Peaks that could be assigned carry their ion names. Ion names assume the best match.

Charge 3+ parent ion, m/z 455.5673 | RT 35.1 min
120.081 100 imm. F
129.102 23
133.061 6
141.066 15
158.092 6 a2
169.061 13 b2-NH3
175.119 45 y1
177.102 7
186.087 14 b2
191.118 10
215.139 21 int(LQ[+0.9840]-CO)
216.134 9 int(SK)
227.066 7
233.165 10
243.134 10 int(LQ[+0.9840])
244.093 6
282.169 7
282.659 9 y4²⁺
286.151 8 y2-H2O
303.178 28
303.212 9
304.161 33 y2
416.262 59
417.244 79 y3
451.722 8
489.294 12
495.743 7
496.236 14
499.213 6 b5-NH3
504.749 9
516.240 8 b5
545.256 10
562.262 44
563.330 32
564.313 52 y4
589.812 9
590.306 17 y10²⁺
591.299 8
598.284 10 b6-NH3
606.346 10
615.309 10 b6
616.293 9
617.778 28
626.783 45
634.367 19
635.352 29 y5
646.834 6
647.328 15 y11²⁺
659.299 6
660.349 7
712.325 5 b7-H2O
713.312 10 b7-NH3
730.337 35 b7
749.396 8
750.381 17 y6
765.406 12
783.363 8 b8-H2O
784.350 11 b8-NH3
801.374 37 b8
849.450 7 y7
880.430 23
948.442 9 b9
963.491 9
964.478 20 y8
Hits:
1. ANSKDVDAFLQ[+0.9840]R 70%
2. ANSKDVDAFLQR isolated at M+1 20%
A deamidated peptide is hard to tell from a heavier isotope of the unmodified one.
Organism: Caenorhabditis elegans; Observed mass: 1363.680 Da

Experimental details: The sample originates from Caenorhabditis elegans. The enzyme used for digestion was trypsin. Source instrument: Orbitrap Ascend.